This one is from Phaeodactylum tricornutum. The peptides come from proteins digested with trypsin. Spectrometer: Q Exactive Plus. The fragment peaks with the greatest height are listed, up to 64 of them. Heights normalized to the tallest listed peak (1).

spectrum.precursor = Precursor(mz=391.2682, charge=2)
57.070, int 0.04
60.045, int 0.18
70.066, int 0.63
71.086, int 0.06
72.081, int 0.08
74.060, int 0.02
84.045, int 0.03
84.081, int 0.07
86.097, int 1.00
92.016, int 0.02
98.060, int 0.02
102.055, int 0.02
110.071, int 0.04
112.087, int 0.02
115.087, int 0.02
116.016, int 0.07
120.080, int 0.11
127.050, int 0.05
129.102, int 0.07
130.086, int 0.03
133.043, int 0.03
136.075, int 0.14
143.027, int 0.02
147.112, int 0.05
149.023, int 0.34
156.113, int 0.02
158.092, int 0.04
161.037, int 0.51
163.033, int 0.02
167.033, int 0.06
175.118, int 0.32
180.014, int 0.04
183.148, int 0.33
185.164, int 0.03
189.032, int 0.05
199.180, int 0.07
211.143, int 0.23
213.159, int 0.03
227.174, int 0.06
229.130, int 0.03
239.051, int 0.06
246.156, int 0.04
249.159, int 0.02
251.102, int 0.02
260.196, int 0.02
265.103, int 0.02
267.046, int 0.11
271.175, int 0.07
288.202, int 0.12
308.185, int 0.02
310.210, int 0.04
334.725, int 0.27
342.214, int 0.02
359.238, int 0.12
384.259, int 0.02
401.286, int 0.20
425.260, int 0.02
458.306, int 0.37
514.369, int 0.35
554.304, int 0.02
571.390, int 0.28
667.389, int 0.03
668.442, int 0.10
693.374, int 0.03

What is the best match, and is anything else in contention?
#1 LPLVIAR 90%
#2 LPLVLAR 5%
I/L variants: identical fragment masses.

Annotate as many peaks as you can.
70.066 P immonium; 72.081 V immonium; 86.097 L/I immonium; 112.087 R-NH3 immonium; 158.092 y1-NH3; 175.118 y1; 183.148 a2; 185.164 int LV-CO; 211.143 b2; 213.159 int LV; 229.130 y2-NH3; 246.156 y2; 310.210 int PLV; 334.725 y6²⁺; 342.214 y3-NH3; 359.238 y3; 458.306 y4; 571.390 y5; 668.442 y6

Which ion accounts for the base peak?
You are looking at L/I immonium at m/z 86.097, which corresponds to the immonium ion of leucine or isoleucine.